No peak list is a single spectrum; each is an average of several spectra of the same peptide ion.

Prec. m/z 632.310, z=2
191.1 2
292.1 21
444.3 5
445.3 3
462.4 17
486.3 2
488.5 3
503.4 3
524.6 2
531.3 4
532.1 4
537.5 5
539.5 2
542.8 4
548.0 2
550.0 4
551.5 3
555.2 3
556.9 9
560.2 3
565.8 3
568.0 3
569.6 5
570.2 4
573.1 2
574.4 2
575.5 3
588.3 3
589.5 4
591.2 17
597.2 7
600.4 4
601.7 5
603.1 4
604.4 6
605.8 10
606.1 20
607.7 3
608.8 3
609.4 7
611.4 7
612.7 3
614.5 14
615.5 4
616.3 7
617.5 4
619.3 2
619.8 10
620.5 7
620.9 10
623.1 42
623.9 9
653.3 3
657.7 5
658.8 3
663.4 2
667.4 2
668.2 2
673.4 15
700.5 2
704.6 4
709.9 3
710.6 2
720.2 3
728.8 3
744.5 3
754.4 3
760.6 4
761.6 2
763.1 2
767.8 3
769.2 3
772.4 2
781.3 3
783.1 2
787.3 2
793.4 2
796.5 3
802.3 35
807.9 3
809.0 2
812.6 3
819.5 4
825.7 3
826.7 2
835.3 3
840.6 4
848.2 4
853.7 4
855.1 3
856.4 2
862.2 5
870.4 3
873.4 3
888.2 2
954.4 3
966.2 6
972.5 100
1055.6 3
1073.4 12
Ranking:
1. ALIM(+15.99)DLEGLTGD (prob. 99%)
PTMs: oxidation on M4
Monoisotopic mass: 1262.6064 Da
Explained intensity: 43%
Bond coverage: 5 of 11
Taxon: Schizosaccharomyces pombe
Fragment ions: 972.5 -> b9+; 623.1 -> precursor-H2O++; 802.3 -> b7+; 292.1 -> y3+; 462.4 -> y5+; 591.2 -> y6+; 673.4 -> b6+; 1073.4 -> b10+; 954.4 -> b9-H2O+; 1055.6 -> b10-H2O+; 560.2 -> b5+; 191.1 -> y2+

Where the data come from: The material is from Schizosaccharomyces pombe. Fragmented using CID. Fragment masses are of low resolution, good to about 0.5 m/z.